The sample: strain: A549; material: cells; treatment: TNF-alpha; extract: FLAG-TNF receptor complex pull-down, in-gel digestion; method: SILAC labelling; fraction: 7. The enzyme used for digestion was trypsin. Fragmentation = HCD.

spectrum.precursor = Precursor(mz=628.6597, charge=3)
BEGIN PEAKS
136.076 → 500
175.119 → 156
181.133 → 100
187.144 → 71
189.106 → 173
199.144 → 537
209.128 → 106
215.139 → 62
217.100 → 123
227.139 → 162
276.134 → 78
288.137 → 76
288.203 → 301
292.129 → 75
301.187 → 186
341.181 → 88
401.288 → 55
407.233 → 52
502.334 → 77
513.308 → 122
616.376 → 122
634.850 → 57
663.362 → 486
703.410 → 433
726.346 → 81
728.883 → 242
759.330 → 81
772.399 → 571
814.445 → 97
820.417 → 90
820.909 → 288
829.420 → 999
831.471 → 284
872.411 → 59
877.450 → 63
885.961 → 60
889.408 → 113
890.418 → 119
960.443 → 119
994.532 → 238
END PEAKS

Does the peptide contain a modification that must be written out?
The answer is yes: acetylation on the N-terminus.

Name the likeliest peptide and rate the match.
[+42.0106]-ALNSMGQDLERPLELR (99%)

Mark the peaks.
175.12: y1
199.14: a2
209.13: y3²⁺
227.14: b2
288.20: y2
341.18: b3
513.31: y8²⁺
634.85: y10²⁺
663.36: y11²⁺
728.88: y12²⁺
772.40: y13²⁺
820.42: y14-H2O²⁺
820.91: y14-NH3²⁺
829.42: y14²⁺
877.45: y15-NH3²⁺
885.96: y15²⁺

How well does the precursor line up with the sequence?
Theoretical m/z = 628.6596, thus error = +0.1 ppm.

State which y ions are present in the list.
y1, y2, y3, y8, y10, y11, y12, y13, y14 and y15.